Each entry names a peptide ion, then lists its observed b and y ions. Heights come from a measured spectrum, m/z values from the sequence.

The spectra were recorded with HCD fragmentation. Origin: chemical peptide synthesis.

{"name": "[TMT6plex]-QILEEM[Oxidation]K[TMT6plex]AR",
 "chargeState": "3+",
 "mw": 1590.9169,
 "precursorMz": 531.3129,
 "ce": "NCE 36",
 "mz_array": [713.440, 471.313, 358.229, 175.119, 584.397, 842.482, 440.250, 709.410, 302.211, 375.728, 673.891, 617.855, 246.156, 561.313, 504.771, 603.414],
 "intensity_array": [999, 989, 770, 708, 614, 520, 281, 239, 208, 208, 187, 166, 125, 73, 31, 31],
 "annotation": ["b(4)", "b(2)", "b(1)", "y(1)", "b(3)", "b(5)", "y(5)++", "b(8)++", "y(3)++", "y(4)++", "b(7)++", "y(8)++", "y(2)", "y(7)++", "y(6)++", "y(3)"]}

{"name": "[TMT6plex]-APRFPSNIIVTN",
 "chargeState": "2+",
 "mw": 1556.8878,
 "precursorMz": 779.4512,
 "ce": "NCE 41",
 "mz_array": [500.282, 556.824, 999.557, 613.366, 1112.641, 234.108, 301.207, 133.061, 1225.725, 662.901, 554.361, 443.261, 1257.695, 701.430, 885.514, 713.424, 1324.794],
 "intensity_array": [999, 699, 609, 460, 300, 270, 250, 240, 150, 110, 70, 40, 40, 30, 30, 20, 20],
 "annotation": ["b(7)++", "b(8)++", "b(7)", "b(9)++", "b(8)", "y(2)", "b(1)", "y(1)", "b(9)", "b(10)++", "b(3)", "b(6)++", "y(11)", "b(4)", "b(6)", "b(11)++", "b(10)"]}

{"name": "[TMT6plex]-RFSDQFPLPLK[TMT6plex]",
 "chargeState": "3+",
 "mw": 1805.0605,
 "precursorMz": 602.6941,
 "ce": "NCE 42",
 "mz_array": [368.203, 586.413, 376.276, 432.232, 489.360, 735.399, 505.766, 554.293, 863.457, 293.710, 1010.526, 699.497, 796.549, 386.271, 610.835, 193.639, 310.690, 620.372, 1220.662],
 "intensity_array": [999, 929, 549, 400, 280, 260, 220, 180, 150, 110, 90, 80, 80, 40, 30, 20, 20, 20, 10],
 "annotation": ["b(4)++", "y(3)", "y(1)", "b(5)++", "y(2)", "b(4)", "b(6)++", "b(7)++", "b(5)", "y(3)++", "b(6)", "y(4)", "y(5)", "b(1)", "b(8)++", "b(1)++", "b(3)++", "b(3)", "b(8)"]}

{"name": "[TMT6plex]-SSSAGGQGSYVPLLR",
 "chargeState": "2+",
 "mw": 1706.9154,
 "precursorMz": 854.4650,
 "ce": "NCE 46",
 "mz_array": [175.119, 498.340, 491.266, 562.303, 619.325, 317.202, 948.458, 404.234, 676.346, 861.426, 804.405, 288.203, 597.408, 1111.522, 1146.627, 401.287, 1304.696, 1391.728, 760.472, 1089.605, 1210.590, 1217.664],
 "intensity_array": [999, 270, 250, 250, 250, 240, 200, 170, 130, 130, 110, 80, 60, 50, 30, 20, 20, 20, 10, 10, 10, 10],
 "annotation": ["y(1)", "y(4)", "b(3)", "b(4)", "b(5)", "b(1)", "b(9)", "b(2)", "b(6)", "b(8)", "b(7)", "y(2)", "y(5)", "b(10)", "y(11)", "y(3)", "y(13)", "y(14)", "y(6)", "y(10)", "b(11)", "y(12)"]}

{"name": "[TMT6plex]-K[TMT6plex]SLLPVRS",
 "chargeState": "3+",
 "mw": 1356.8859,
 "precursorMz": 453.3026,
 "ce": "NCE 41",
 "mz_array": [394.276, 450.818, 337.734, 458.272, 294.218, 684.440, 571.356, 771.472, 548.878, 499.344, 106.050, 262.151, 787.544, 361.219, 674.460, 900.628, 229.640],
 "intensity_array": [999, 859, 280, 250, 110, 90, 80, 80, 70, 60, 40, 40, 30, 20, 20, 20, 10],
 "annotation": ["b(3)++", "b(4)++", "b(2)++", "y(4)", "b(1)++", "y(6)", "y(5)", "y(7)", "b(6)++", "b(5)++", "y(1)", "y(2)", "b(3)", "y(3)", "b(2)", "b(4)", "y(4)++"]}

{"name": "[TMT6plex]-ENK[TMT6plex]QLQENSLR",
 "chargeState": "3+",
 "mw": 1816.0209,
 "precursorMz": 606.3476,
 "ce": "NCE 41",
 "mz_array": [175.119, 600.361, 479.790, 536.332, 721.904, 664.882, 821.962, 489.278, 359.213, 765.420, 729.915, 746.379, 859.463, 415.760, 473.256, 987.522, 618.321, 288.203, 375.235, 672.893],
 "intensity_array": [999, 410, 400, 320, 310, 280, 250, 230, 180, 180, 170, 170, 160, 140, 130, 130, 120, 100, 80, 60],
 "annotation": ["y(1)", "b(6)++", "b(4)++", "b(5)++", "b(8)++", "b(7)++", "b(10)++", "y(4)", "b(1)", "b(9)++", "y(10)++", "y(6)", "y(7)", "b(3)++", "b(2)", "y(8)", "y(5)", "y(2)", "y(3)", "y(9)++"]}

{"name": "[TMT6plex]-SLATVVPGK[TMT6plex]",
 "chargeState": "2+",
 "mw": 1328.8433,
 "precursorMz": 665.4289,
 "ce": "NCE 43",
 "mz_array": [530.350, 317.202, 602.371, 501.323, 430.286, 701.440, 376.276, 629.418, 800.508, 433.297, 728.487, 829.534, 900.572],
 "intensity_array": [999, 470, 420, 310, 290, 260, 230, 170, 130, 90, 30, 30, 20],
 "annotation": ["y(3)", "b(1)", "b(4)", "b(3)", "b(2)", "b(5)", "y(1)", "y(4)", "b(6)", "y(2)", "y(5)", "y(6)", "y(7)"]}

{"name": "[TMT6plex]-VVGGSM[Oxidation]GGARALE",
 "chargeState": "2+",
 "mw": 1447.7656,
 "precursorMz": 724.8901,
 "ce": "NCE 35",
 "mz_array": [329.239, 428.307, 629.382, 673.363, 559.303, 1120.542, 485.328, 651.364, 1021.473, 148.060, 542.350, 261.145, 594.821, 776.417, 890.460, 616.341, 488.283],
 "intensity_array": [999, 440, 180, 150, 120, 120, 110, 110, 110, 90, 90, 70, 70, 60, 40, 30, 20],
 "annotation": ["b(1)", "b(2)", "b(5)", "y(7)", "b(10)++", "y(12)", "b(3)", "b(12)++", "y(11)", "y(1)", "b(4)", "y(2)", "b(11)++", "b(6)", "b(8)", "y(6)", "y(4)"]}

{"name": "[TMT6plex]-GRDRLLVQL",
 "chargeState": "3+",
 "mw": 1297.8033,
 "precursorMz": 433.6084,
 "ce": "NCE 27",
 "mz_array": [584.362, 520.332, 132.102, 279.664, 470.798, 357.714, 260.160, 222.150, 414.256, 741.498],
 "intensity_array": [999, 947, 684, 578, 421, 210, 158, 105, 105, 105],
 "annotation": ["b(8)++", "b(7)++", "y(1)", "b(3)++", "b(6)++", "b(4)++", "y(2)", "b(2)++", "b(5)++", "y(6)"]}

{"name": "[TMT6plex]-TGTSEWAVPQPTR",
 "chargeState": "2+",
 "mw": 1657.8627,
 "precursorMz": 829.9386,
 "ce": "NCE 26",
 "mz_array": [1061.547, 598.331, 705.362, 962.478, 954.516, 1328.659, 175.119, 331.218, 1286.658, 373.219, 768.436, 891.441, 697.399, 489.287, 1170.590, 388.239, 1083.558, 576.319, 1484.758, 1158.599],
 "intensity_array": [999, 789, 420, 390, 330, 220, 210, 200, 180, 170, 170, 170, 160, 140, 130, 80, 80, 60, 60, 20],
 "annotation": ["b(8)", "y(5)", "b(5)", "b(7)", "y(8)", "y(12)", "y(1)", "b(1)", "b(10)", "y(3)", "y(7)", "b(6)", "y(6)", "b(3)", "y(10)", "b(2)", "y(9)", "b(4)", "b(12)", "b(9)"]}

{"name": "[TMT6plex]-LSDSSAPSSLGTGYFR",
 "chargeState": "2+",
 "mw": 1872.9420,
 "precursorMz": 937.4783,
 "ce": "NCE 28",
 "mz_array": [545.313, 790.414, 343.254, 1329.643, 1084.542, 175.119, 719.377, 430.286, 632.345, 700.341, 1155.579, 542.272, 1174.615, 1242.611, 322.187, 1061.531, 485.251, 643.320, 1231.637, 1444.670, 887.467, 987.489, 1332.684],
 "intensity_array": [999, 400, 390, 250, 210, 170, 150, 130, 100, 80, 60, 50, 50, 40, 30, 30, 20, 20, 20, 20, 10, 10, 10],
 "annotation": ["b(3)", "b(6)", "b(1)", "y(13)", "y(10)", "y(1)", "b(5)", "b(2)", "b(4)", "y(6)", "y(11)", "y(4)", "b(10)", "y(12)", "y(2)", "b(9)", "y(3)", "y(5)", "b(11)", "y(14)", "b(7)", "y(9)", "b(12)"]}